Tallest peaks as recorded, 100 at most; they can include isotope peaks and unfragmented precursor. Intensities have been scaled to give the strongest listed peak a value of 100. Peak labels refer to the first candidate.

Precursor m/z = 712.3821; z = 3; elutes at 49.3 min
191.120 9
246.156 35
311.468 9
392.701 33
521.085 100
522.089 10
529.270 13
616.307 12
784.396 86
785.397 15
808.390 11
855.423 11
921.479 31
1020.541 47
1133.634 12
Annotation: 246.16 y2 +AR | 529.27 y5 +PAD | 616.31 y6 +S | 784.40 y8 +PA | 392.70 y8(2+) | 855.42 y9 +A | 808.39 b9 | 921.48 b10 +L | 1020.54 b11 +V | 1133.63 b12 +L | 785.40 y8 iso1
Candidates, best first:
* LAEAGHASALVLFAPASPADAR	fairly confident, 90%
Chemical formula: C95H151N27O29 | Intensity explained: 71% | Bonds covered: 9 of 21 | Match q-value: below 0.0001 | From protein: Esterase lipase family protein FzeB (fzeB, A0A0H3CDE1) | Protein positions: 93-114 | Residues the ladder does not order: L1-A9, P15-A16, P18-D20, A21-R22

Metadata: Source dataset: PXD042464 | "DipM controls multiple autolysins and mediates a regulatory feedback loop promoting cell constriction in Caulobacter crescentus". Sample origin: Caulobacter vibrioides. The study maps protein interaction partners of the cell-division regulator DipM and its autolysin targets in Caulobacter crescentus by crosslinking co-immunoprecipitation and mass spectrometry. These runs belong to the SdpA-FLAG bait experiment, in which the FLAG-tagged lytic transglycosylase SdpA is compared with an untagged SdpA control strain. Sample conditions: strain: NA1000 derivative; material: cells; extract: anti-FLAG co-immunoprecipitation after formaldehyde crosslinking. The proteins were cleaved with trypsin. The instrument was Q Exactive Plus, and the fragmentation method was HCD.